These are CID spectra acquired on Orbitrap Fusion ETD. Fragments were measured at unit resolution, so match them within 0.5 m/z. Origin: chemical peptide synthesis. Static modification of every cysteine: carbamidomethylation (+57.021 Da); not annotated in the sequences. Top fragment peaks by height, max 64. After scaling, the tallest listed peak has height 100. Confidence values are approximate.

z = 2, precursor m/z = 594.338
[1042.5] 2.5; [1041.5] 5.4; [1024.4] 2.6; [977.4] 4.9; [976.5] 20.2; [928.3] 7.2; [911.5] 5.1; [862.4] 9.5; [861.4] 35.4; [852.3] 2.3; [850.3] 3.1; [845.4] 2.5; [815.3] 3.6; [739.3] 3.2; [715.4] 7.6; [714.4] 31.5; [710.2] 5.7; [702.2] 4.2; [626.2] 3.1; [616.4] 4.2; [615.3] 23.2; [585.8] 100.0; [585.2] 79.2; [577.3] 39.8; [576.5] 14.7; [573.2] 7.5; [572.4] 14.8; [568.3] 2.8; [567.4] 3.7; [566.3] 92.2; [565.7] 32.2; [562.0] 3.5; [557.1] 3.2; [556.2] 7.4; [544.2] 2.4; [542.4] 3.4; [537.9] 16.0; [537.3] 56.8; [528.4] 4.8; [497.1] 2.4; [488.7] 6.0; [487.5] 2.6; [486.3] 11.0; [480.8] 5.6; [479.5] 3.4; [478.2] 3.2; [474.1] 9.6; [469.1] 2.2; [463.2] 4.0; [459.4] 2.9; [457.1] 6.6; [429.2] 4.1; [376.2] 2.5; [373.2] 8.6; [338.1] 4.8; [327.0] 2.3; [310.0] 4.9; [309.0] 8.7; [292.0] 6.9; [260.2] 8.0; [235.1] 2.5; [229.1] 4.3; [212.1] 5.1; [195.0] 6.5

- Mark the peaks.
  y2 260.2, y3 373.2, y4 486.3, y5 615.3, y6 714.4, y7 861.4, y8 976.5, y8++ 488.7, y9++ 537.3, b2 212.1, b3 327.0, b4 474.1, b5 573.2, b6 702.2, b7 815.3, b8 928.3, b9 1041.5, b2-NH3 195.0, b3-H2O 309.0, b4-NH3 457.1, b5-NH3 556.2, b8-NH3 911.5, b9-NH3 1024.4, precursor-H2O++ 585.2, y4 13C 487.5, b5-NH3 13C 557.1, y5 13C 616.4, y6 13C 715.4, y7 13C 862.4, y8 13C 977.4, b9 13C 1042.5

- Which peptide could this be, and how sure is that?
  NPDFVELLLK
ID confidence: secure
Alternative assignments: none found